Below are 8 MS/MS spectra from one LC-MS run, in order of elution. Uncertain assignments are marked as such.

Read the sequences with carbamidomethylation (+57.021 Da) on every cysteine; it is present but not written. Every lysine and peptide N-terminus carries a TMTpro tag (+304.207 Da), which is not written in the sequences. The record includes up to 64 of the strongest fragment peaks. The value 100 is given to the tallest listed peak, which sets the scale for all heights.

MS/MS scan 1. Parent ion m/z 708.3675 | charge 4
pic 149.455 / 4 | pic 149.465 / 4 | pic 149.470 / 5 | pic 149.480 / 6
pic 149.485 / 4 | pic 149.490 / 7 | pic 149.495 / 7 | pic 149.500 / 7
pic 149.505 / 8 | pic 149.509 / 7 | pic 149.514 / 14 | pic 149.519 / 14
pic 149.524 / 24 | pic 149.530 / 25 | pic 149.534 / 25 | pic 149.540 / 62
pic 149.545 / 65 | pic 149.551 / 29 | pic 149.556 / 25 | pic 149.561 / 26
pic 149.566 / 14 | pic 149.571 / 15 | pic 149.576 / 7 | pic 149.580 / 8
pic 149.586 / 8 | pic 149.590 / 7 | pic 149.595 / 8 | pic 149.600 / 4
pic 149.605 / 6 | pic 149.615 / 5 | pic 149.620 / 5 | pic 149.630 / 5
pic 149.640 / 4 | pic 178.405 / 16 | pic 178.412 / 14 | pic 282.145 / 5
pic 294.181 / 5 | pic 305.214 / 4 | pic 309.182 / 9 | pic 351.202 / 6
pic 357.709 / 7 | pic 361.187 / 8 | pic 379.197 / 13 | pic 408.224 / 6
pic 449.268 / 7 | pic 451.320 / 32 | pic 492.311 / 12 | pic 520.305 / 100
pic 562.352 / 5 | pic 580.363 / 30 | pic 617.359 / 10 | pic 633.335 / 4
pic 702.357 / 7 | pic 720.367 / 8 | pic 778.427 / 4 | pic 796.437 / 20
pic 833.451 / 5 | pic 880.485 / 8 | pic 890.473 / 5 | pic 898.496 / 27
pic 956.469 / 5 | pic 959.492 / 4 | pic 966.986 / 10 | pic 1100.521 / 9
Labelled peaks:
| m/z | ion |
|---|---|
| 451.320 | y1 +K |
| 580.363 | y2 +E |
| 796.437 | y4 +SE |
| 956.469 | y5 +C |
| 1100.521 | y7 +GS |
| 966.986 | y17^2 |
| 449.268 | b2 +SG |
| 520.305 | b3 +A |
| 617.359 | b4 +P |
| 898.496 | b7 +PPS |
| 562.352 | y2-18 |
| 778.427 | y4-18 |
| 880.485 | b7-18 |
| 492.311 | a3 |
| 282.145 | int PPS |
| 294.181 | int PPV |
| 351.202 | int PPVG |
| 379.197 | int PPPS |
| 408.224 | int PPVGG |
| 305.214 | whole tag |
Sequence: SGAPPPSPPVGGPAGSLGSCSEEK
Confidence in the match: fairly high
Modifications: only the fixed ones
Theoretical neutral mass: 2829.4464 Da
Explained intensity: 37%
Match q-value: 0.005

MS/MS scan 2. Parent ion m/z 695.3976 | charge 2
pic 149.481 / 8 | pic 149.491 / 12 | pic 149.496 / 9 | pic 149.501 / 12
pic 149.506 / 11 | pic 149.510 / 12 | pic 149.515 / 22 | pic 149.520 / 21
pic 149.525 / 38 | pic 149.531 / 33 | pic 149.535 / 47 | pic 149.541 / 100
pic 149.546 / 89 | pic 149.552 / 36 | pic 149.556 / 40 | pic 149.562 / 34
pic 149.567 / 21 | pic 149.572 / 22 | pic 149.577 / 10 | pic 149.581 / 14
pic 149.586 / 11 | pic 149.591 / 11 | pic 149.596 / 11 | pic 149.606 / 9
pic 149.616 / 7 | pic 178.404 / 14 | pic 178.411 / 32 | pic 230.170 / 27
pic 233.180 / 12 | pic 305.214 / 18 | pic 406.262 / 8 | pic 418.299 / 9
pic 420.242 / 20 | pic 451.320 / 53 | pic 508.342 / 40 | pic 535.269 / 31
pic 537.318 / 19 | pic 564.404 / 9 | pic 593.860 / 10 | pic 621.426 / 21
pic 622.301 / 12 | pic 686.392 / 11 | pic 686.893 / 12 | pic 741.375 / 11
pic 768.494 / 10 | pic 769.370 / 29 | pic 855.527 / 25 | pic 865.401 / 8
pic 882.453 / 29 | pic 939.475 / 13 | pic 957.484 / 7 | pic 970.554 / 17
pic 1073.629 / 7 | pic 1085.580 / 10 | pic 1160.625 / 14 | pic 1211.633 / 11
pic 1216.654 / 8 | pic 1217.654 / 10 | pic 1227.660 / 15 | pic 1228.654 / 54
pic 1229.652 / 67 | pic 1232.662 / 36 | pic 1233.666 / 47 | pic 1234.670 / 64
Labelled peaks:
| m/z | ion |
|---|---|
| 451.320 | y1 +K |
| 508.342 | y2 +G |
| 621.426 | y3 +L |
| 768.494 | y4 +F |
| 855.527 | y5 +S |
| 970.554 | y6 +D |
| 420.242 | b1 +D |
| 535.269 | b2 +D |
| 622.301 | b3 +S |
| 769.370 | b4 +F |
| 882.453 | b5 +L |
| 939.475 | b6 +G |
| 741.375 | a4 |
| 686.392 | prec-18^2 |
| 305.214 | whole tag |
| 686.893 | prec-18^2 M+1 |
Sequence: DDSFLGK
Confidence in the match: high
Modifications: only the fixed ones
Theoretical neutral mass: 1388.7797 Da
Explained intensity: 24%
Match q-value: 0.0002

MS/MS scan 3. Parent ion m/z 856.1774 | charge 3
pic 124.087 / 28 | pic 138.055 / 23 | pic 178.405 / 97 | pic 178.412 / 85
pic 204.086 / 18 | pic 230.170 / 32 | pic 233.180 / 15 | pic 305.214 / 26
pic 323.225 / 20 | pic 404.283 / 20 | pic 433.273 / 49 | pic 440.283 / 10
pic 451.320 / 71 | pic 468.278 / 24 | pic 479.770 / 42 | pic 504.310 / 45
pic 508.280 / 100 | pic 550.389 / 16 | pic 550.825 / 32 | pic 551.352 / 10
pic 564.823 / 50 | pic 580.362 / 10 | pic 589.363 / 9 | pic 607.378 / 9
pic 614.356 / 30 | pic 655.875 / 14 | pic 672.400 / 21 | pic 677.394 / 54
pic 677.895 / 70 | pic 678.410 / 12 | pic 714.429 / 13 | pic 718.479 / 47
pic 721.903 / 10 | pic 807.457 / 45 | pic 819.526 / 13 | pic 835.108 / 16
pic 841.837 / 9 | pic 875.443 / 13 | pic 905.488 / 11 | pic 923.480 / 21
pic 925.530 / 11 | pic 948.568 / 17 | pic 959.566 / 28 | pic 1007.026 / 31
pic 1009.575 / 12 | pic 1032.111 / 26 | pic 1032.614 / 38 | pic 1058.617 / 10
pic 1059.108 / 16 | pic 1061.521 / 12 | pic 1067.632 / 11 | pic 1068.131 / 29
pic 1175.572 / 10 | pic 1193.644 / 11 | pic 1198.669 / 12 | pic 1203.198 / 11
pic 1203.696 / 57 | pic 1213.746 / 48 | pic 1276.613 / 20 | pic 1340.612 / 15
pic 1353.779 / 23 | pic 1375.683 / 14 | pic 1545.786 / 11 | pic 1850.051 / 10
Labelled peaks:
| m/z | ion |
|---|---|
| 451.320 | y1 +K |
| 550.389 | y2 +V |
| 718.479 | y4 +PA |
| 819.526 | y5 +T |
| 1213.746 | y9 |
| 607.378 | y9^2 |
| 1032.111 | y17^2 |
| 1067.632 | y18^2 +A |
| 433.273 | b1 +Q |
| 504.310 | b2 +A |
| 672.400 | b4 +PA |
| 1353.779 | b10 |
| 677.394 | b10^2 |
| 1058.617 | b18^2 |
| 305.214 | whole tag |
| 677.895 | b10^2 M+1 |
| 1032.614 | y17^2 M+1 |
Sequence: QAPAPTVIRDPPSITPAVK
Confidence in the match: fairly high
Modifications: only the fixed ones
Theoretical neutral mass: 2565.5140 Da
Explained intensity: 33%
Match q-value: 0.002

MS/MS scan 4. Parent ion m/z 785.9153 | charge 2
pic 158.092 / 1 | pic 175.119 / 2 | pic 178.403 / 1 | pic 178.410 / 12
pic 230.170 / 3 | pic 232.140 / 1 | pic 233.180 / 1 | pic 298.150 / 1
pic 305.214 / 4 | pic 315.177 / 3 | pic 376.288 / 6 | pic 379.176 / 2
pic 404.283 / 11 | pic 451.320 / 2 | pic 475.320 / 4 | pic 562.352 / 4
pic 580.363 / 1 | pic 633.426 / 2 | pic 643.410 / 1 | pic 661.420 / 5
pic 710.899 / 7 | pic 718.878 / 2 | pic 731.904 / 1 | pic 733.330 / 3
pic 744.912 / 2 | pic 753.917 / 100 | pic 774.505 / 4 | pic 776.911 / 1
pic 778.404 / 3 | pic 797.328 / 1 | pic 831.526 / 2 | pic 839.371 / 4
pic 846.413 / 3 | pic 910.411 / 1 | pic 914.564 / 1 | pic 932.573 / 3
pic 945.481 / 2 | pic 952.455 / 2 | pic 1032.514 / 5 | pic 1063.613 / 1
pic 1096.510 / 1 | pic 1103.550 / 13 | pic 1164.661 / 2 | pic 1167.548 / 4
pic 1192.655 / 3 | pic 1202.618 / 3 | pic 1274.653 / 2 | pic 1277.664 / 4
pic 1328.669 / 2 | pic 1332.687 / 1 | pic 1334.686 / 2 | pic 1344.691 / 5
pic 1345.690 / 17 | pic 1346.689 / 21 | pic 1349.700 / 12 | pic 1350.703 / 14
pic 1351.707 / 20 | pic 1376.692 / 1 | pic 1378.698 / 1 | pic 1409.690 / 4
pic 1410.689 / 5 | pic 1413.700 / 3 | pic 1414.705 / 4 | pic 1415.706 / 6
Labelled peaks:
| m/z | ion |
|---|---|
| 175.119 | y1 +R |
| 232.140 | y2 +G |
| 379.176 | y3 +M[Oxidation] |
| 797.328 | y7 |
| 910.411 | y8 +L |
| 1096.510 | y10 +SV |
| 1167.548 | y11 +A |
| 404.283 | b1 +V |
| 475.320 | b2 +A |
| 562.352 | b3 +S |
| 661.420 | b4 +V |
| 774.505 | b5 +L |
| 831.526 | b6 +G |
| 932.573 | b7 +T |
| 1063.613 | b8 +M |
| 1192.655 | b9 +E |
| 158.092 | y1-17 |
| 315.177 | y3-64 |
| 733.330 | y7-64 |
| 846.413 | y8-64 |
| 945.481 | y9-64 |
| 1032.514 | y10-64 |
| 1103.550 | y11-64 |
| 643.410 | b4-18 |
| 914.564 | b7-18 |
| 1378.698 | b11-18 |
| 376.288 | a1 |
| 633.426 | a4 |
| 1164.661 | a9 |
| 753.917 | prec-64^2 |
| 776.911 | prec-18^2 |
| 305.214 | whole tag |
Sequence: VASVLGTMEM[Oxidation]GR
Confidence in the match: high
Modifications: oxidation on M10
Theoretical neutral mass: 1569.8179 Da
Explained intensity: 54%
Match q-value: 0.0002

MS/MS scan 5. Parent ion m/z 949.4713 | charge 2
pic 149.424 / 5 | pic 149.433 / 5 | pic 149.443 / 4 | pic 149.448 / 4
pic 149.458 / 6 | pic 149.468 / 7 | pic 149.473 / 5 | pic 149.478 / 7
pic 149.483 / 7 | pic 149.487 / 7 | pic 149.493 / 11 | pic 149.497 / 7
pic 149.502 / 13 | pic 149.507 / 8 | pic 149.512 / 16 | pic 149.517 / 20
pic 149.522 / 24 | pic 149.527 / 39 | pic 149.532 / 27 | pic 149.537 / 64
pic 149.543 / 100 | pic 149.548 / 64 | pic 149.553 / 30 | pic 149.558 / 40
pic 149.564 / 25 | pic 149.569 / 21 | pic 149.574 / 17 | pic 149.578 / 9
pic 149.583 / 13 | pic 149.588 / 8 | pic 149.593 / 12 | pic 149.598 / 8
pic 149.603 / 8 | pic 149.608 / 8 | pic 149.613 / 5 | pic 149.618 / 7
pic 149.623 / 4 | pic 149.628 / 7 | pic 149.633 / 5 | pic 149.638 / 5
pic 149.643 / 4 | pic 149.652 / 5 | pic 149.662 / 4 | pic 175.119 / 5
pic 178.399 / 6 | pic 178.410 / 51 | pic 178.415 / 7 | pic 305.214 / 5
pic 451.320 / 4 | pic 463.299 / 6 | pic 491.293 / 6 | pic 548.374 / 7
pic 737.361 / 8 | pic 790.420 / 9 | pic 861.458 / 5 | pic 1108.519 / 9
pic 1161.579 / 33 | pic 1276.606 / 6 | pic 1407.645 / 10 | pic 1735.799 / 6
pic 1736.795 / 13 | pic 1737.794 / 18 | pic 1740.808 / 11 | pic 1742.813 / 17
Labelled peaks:
| m/z | ion |
|---|---|
| 175.119 | y1 +R |
| 790.420 | y6 |
| 861.458 | y7 +A |
| 1161.579 | y9 +WN |
| 1276.606 | y10 +D |
| 1407.645 | y11 +M |
| 491.293 | b1 +W |
| 737.361 | b3 +MD |
| 1108.519 | b6 +WNA |
| 463.299 | a1 |
| 305.214 | whole tag |
Sequence: WMDWNAPQVQYR
Confidence in the match: fairly high
Modifications: only the fixed ones
Theoretical neutral mass: 1896.9266 Da
Explained intensity: 11%
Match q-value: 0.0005

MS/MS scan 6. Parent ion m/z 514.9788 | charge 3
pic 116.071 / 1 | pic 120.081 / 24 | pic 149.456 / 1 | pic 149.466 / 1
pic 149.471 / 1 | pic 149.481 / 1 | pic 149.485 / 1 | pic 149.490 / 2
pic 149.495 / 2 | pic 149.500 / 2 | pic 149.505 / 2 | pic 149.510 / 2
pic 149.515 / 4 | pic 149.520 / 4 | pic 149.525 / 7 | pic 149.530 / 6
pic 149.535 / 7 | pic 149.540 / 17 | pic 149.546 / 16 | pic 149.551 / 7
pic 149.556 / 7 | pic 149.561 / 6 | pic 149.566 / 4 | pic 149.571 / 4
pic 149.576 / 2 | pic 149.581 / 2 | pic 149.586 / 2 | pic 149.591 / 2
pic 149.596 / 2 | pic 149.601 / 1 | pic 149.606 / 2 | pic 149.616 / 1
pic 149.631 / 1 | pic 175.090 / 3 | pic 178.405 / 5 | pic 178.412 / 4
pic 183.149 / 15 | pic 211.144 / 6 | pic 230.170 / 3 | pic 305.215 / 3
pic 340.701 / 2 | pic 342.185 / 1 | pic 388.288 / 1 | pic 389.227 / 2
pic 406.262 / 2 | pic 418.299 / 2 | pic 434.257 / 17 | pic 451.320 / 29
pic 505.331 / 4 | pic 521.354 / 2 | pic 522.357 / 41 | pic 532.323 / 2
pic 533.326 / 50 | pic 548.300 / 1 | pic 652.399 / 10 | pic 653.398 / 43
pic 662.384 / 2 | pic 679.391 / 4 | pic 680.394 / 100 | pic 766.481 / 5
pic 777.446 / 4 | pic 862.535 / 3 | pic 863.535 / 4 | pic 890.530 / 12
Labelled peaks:
| m/z | ion |
|---|---|
| 451.320 | y1 +K |
| 522.357 | y2 +A |
| 653.398 | y3 +M |
| 766.481 | y4 +I |
| 863.535 | y5 +P |
| 434.257 | b1 +E |
| 533.326 | b2 +V |
| 680.394 | b3 +F |
| 777.446 | b4 +P |
| 890.530 | b5 +I |
| 662.384 | b3-18 |
| 406.262 | a1 |
| 505.331 | a2 |
| 652.399 | a3 |
| 862.535 | a5 |
| 183.149 | int PI-28 |
| 211.144 | int PI |
| 342.185 | int PIM |
| 120.081 | imm F |
| 305.215 | whole tag |
Sequence: EVFPIMAK
Confidence in the match: high
Modifications: only the fixed ones
Theoretical neutral mass: 1541.9137 Da
Explained intensity: 71%
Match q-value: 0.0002

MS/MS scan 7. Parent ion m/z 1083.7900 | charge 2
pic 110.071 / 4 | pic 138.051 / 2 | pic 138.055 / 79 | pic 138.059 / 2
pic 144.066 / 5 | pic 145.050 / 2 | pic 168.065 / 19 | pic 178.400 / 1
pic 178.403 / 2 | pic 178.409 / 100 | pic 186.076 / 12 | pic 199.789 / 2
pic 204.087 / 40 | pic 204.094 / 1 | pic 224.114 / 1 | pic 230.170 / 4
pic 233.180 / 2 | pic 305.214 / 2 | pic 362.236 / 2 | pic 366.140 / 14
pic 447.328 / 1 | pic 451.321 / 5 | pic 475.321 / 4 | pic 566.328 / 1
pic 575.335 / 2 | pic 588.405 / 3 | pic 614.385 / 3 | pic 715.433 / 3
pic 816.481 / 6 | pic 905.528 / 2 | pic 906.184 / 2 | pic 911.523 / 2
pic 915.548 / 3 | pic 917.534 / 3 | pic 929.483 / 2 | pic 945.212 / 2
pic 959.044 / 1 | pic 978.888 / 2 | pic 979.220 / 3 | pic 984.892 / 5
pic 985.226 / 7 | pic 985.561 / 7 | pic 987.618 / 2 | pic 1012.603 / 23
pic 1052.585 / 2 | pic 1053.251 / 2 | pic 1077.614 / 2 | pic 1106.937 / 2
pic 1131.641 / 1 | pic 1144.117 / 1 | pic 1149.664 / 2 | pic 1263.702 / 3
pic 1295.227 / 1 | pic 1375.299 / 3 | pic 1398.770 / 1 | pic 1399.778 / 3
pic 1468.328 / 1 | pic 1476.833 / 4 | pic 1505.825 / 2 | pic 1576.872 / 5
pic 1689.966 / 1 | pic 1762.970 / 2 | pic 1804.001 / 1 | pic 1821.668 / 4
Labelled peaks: no ion series assigned
Sequence: unidentified

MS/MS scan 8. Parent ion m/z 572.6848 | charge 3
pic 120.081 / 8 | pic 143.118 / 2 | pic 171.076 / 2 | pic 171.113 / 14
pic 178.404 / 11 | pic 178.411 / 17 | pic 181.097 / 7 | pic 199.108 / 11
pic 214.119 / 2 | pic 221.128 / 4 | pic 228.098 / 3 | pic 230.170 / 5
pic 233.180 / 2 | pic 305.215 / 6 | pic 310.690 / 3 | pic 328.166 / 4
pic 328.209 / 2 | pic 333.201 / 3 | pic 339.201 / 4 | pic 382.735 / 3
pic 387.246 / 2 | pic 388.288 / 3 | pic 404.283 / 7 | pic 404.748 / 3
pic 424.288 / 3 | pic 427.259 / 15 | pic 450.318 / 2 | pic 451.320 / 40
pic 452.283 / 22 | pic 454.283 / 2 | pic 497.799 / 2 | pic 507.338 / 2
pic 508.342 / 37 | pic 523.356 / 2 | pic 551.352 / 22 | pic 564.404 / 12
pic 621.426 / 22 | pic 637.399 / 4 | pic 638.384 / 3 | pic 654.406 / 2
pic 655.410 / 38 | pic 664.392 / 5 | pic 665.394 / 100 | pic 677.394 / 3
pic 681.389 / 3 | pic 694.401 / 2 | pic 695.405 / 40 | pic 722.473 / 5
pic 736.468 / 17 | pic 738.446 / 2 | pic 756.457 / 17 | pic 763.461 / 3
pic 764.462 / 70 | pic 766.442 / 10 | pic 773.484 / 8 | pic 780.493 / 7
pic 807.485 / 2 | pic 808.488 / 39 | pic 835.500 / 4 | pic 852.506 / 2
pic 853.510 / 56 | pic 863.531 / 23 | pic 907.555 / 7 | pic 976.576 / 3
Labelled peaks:
| m/z | ion |
|---|---|
| 451.320 | y1 +K |
| 508.342 | y2 +G |
| 655.410 | y3 +F |
| 328.209 | y3^2 |
| 756.457 | y4 +T |
| 853.510 | y5 +P |
| 427.259 | y5^2 |
| 452.283 | b1 +F |
| 551.352 | b2 +V |
| 665.394 | b3 +N |
| 764.462 | b4 +V |
| 863.531 | b5 +V |
| 638.384 | y3-17 |
| 738.446 | y4-18 |
| 835.500 | y5-18 |
| 424.288 | a1 |
| 523.356 | a2 |
| 637.399 | a3 |
| 736.468 | a4 |
| 171.113 | int PT-28 |
| 181.097 | int PT-18 |
| 199.108 | int PT |
| 214.119 | int VN |
| 120.081 | imm F |
| 305.215 | whole tag |
Sequence: FVNVVPTFGK
Confidence in the match: high
Modifications: only the fixed ones
Theoretical neutral mass: 1715.0267 Da
Explained intensity: 67%
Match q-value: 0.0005

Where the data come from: Sample from Homo sapiens. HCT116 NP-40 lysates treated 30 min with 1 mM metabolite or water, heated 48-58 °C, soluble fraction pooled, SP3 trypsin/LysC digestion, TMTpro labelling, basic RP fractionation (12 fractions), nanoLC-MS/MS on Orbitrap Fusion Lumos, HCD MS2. The sample: strain: HCT116; material: cell lysate; extract: soluble fraction after 48-58 °C heat gradient; multiplexed treatments: water control, O-acetyl-ADP-ribose, ADP-ribose, nicotinamide, NAD, AMP (1 mM each). The enzyme used for digestion was trypsin. MS/MS on Orbitrap Fusion Lumos, fragmentation by HCD.